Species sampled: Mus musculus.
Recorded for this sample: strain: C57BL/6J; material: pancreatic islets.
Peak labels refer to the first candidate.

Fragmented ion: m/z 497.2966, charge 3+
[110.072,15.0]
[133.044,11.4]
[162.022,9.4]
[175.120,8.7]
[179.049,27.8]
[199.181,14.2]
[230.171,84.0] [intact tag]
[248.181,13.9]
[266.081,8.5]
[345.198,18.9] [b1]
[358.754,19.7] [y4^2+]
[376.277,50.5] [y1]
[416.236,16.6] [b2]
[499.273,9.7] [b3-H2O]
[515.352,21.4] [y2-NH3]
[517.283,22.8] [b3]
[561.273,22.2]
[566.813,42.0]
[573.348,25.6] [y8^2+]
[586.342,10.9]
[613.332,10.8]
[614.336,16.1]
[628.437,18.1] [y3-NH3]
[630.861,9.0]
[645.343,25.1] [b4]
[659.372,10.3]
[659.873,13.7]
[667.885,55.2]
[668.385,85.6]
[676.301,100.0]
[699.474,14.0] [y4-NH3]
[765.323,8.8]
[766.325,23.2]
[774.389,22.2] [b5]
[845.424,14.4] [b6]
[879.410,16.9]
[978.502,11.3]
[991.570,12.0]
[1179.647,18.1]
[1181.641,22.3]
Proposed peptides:
1) [TMT6plex]-N[Deamidated]ATQEALRK[TMT6plex]	0.99
Molecular formula: C58[13C]8H114N16[15N]2O20
Calculated monoisotopic mass: 1488.8666 Da
Explained intensity: 38%
Backbone bonds with an ion: 7 of 8
Source protein: Carbohydrate sulfotransferase 11 (Chst11, Q9JME2)
Position in protein: 223-231